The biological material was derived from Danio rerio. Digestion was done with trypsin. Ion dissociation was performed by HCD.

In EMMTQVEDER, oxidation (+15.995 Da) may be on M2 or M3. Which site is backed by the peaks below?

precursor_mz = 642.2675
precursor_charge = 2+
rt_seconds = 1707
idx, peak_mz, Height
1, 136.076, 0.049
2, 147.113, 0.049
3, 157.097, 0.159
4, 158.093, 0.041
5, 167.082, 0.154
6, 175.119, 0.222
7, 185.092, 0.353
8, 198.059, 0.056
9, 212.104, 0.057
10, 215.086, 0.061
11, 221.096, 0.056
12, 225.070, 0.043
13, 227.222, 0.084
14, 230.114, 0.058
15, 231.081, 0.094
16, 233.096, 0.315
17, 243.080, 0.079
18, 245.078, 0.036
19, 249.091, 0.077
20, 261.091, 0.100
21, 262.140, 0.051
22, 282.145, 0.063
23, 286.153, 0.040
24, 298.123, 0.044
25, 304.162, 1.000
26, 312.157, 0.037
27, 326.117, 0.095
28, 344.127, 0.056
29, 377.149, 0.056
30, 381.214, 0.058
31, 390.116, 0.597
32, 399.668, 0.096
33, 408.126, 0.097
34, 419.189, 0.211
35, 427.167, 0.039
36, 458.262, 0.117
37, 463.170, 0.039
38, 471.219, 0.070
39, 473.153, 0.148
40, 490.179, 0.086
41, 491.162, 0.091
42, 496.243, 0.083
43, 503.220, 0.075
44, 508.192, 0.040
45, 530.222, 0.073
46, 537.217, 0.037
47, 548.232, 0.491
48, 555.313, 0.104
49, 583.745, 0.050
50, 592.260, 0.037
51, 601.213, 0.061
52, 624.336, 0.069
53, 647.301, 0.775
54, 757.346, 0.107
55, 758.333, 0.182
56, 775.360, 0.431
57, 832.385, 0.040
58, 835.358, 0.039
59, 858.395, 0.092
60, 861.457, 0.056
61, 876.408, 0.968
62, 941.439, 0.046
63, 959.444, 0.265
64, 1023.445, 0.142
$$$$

Ion(s) b2+ at 261.091 and y8+ at 1023.445: match for M3, no match for M2. The modification is assigned to M3: EMM[+15.9949]TQVEDER.

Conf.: very high, 99%
Annotated peaks: 175.119 = y1+, 304.162 = y2+, 419.189 = y3+, 548.232 = y4+, 647.301 = y5+, 775.360 = y6+, 876.408 = y7+, 1023.445 = y8+, 261.091 = b2+, 408.126 = b3+, 158.093 = y1-NH3+, 286.153 = y2-H2O+, 530.222 = y4-H2O+, 757.346 = y6-H2O+, 758.333 = y6-NH3+, 858.395 = y7-H2O+, 959.444 = y8-CH4SO+, 503.220 = y8-H2O++, 243.080 = b2-H2O+, 344.127 = b3-CH4SO+, 390.116 = b3-H2O+, 491.162 = b4-H2O+, 233.096 = a2+, 212.104 = TQ-H2O internal, 221.096 = M[+15.9949]T-CO internal, 230.114 = TQ internal, 231.081 = M[+15.9949]T-H2O internal, 245.078 = ED internal, 249.091 = M[+15.9949]T internal, 377.149 = M[+15.9949]TQ internal, 508.192 = MM[+15.9949]TQ internal